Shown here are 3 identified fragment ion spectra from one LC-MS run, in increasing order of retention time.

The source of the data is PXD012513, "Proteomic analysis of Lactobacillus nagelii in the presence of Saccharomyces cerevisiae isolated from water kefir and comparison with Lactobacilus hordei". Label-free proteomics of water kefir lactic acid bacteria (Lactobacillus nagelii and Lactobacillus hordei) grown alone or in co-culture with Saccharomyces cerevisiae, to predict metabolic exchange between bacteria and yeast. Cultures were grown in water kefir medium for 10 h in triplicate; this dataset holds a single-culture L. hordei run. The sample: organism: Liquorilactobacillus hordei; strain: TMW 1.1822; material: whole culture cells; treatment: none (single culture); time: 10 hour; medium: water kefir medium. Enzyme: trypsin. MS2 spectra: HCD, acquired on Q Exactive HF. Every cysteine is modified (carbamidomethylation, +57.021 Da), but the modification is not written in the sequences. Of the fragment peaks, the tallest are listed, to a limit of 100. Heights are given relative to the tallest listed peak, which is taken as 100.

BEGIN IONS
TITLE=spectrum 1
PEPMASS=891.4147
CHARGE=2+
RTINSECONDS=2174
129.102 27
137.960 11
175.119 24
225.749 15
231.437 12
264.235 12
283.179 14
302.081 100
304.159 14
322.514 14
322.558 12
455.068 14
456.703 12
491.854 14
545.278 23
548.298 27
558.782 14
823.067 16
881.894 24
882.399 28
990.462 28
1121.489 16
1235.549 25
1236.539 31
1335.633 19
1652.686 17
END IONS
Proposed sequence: KGEMVNMETNANGQTR via the M+2 peak (confidence 90%)
Mods: none | Source protein: Large ribosomal subunit assembly factor BipA (bipA, A0A3Q8CM46) | Taxon: Liquorilactobacillus hordei
Fragment annotation:
y9	990.462
parent-NH3 2+ isotope	882.399
y11	1235.549
y1	175.119
parent-NH3 2+	881.894
b5	545.278

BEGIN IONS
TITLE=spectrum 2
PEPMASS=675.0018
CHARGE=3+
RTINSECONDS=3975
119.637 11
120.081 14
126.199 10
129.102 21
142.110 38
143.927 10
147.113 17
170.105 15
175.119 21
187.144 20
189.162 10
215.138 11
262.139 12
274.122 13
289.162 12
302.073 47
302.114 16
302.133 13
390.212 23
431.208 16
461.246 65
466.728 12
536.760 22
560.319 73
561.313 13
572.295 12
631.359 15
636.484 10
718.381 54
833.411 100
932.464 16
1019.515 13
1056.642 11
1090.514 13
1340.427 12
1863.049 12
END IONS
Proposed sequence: LNGKDFADAASVDSAVATNR via the M+1 peak (confidence 99%)
Mods: none | Source protein: Peptide ABC transporter substrate-binding protein (BSQ49_01060, A0A3S6QM83) | Taxon: Liquorilactobacillus hordei
Fragment annotation:
y8	833.411
y5	560.319
y4	461.246
y7	718.381
y3	390.212
b11-H2O 2+	536.760
y1	175.119
b9	932.464
b8 2+	431.208
y6	631.359
immonium F	120.081
b11	1090.514
y10	1019.515
int(SVD)	302.133
y12-H2O 2+	572.295
y2	289.162
b9 2+	466.728

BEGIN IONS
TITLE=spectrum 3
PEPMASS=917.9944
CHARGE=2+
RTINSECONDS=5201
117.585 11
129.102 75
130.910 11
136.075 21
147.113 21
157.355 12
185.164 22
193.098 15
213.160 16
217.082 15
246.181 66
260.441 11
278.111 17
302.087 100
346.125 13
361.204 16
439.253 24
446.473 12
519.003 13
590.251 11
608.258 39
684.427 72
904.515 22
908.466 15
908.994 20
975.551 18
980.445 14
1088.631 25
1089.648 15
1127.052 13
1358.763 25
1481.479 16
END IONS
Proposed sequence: ESMKNGVLAGYPLIDVK via the M+1 peak (confidence 99%)
Mods: none | Source protein: Elongation factor G (fusA, A0A3Q8C8L0) | Taxon: Liquorilactobacillus hordei
Fragment annotation:
y1-H2O	129.102
y6	684.427
y2	246.181
y10	1088.631
y13	1358.763
int(PLID)	439.253
y8	904.515
int(VL-CO)	185.164
immonium Y	136.075
y1	147.113
y9	975.551
int(VL)	213.160
y3	361.204
b2	217.082
b5	590.251